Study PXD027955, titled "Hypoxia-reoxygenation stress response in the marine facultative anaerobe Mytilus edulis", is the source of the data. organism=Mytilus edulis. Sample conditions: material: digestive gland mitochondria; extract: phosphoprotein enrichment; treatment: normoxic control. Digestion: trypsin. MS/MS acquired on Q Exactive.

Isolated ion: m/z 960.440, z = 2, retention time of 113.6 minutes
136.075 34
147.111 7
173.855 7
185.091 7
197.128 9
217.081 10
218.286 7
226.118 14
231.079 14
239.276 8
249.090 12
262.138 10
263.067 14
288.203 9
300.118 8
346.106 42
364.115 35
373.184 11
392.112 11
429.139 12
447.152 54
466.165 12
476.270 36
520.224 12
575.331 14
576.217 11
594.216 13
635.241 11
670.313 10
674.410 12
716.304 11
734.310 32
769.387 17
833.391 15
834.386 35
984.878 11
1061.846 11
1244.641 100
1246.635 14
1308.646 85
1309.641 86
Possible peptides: {"TDM[Oxidation]TFPAGFM[Oxidation]DVVTIDK": 0.99}
Modifications: oxidation on M3 and oxidation on M10
Formula: C84H130N18O29S2
Explained intensity: 62%
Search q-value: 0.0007
Observed mass: 1918.865 Da
Order taken from the database: T1-D2, T4-F5, P6-D11, T14-I15
Labelled peaks: y1 at 147.111; y2 at 262.138; y4 at 476.270; y5 at 575.331; y6 at 674.410; y12 at 1308.646; b2 at 217.081; b3 at 364.115; y12-CH4SO at 1244.641; b3-CH4SO at 300.118; b3-H2O at 346.106; b4-H2O at 447.152; b5-H2O at 594.216; internal PAG at 226.118; internal FPAG at 373.184; internal PAGFM[Oxidation] at 520.224; y12 iso1 at 1309.641